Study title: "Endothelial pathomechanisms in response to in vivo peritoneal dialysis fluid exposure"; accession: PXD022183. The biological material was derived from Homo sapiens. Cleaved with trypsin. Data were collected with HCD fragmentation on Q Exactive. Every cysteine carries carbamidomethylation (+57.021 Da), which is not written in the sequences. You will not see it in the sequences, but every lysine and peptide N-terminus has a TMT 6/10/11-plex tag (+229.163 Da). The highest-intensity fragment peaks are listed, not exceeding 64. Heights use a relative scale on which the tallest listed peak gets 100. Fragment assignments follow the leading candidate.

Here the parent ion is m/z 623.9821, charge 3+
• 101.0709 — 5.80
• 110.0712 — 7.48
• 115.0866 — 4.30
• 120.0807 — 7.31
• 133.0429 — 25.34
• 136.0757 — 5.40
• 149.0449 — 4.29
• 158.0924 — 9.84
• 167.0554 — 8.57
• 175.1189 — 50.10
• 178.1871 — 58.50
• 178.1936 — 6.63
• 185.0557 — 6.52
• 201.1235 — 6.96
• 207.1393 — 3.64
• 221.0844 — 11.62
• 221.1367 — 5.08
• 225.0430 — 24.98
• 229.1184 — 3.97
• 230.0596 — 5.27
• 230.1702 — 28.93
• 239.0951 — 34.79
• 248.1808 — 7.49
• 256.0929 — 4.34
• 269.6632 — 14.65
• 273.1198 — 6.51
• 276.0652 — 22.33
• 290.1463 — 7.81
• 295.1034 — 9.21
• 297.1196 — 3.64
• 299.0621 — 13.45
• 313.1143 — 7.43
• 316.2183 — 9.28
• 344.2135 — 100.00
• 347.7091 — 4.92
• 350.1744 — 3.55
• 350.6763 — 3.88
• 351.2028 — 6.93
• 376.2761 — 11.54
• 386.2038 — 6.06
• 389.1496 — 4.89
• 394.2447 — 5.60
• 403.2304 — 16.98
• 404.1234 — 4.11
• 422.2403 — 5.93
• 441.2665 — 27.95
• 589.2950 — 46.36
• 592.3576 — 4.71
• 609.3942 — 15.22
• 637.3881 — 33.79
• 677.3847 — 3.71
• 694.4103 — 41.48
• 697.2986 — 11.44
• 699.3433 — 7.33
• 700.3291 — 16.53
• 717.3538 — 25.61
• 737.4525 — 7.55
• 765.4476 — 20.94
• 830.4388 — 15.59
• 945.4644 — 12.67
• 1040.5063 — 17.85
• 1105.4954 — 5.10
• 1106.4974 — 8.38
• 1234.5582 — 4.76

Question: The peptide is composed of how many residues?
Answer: It has 15 residues.

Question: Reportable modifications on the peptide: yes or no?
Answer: No, there is none to report.

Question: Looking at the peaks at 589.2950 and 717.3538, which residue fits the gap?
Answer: The spacing comes out at 128.0588. That corresponds to glutamine (Q), residue mass 128.0586.

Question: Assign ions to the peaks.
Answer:
- 175.1189: y1
- 290.1463: y2
- 403.2304: y3
- 589.2950: y5
- 717.3538: y6
- 830.4388: y7
- 945.4644: y8
- 1105.4954: y9
- 344.2135: b1
- 441.2665: b2
- 637.3881: b4
- 694.4103: b5
- 765.4476: b6
- 1040.5063: b8
- 158.0924: y1-NH3
- 273.1198: y2-NH3
- 386.2038: y3-NH3
- 699.3433: y6-H2O
- 700.3291: y6-NH3
- 350.1744: y6-H2O 2+
- 677.3847: b5-NH3
- 316.2183: a1
- 609.3942: a4
- 737.4525: a6
- 201.1235: DL-CO internal
- 229.1184: DL internal
- 276.0652: CD internal
- 351.2028: PPVG internal
- 389.1496: CDL internal
- 404.1234: GACD internal
- 422.2403: PPVGA internal
- 101.0709: imm(Q)
- 133.0429: imm(C(cam))
- 230.1702: tag ion

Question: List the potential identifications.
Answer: NPPVGACDLQGELDR
Match probability: 0.99

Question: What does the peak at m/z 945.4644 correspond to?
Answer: m/z 945.4644: y8, the last 8 residues (DLQGELDR), charge 1+.

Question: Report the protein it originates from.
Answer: Nucleoside diphosphate-linked moiety X motif 6 (NUDT6, P53370), residues 38 to 52.

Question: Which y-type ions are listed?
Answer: y1, y2, y3, y5, y6, y7, y8 and y9.

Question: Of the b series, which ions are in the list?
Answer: b1, b2, b4, b5, b6 and b8.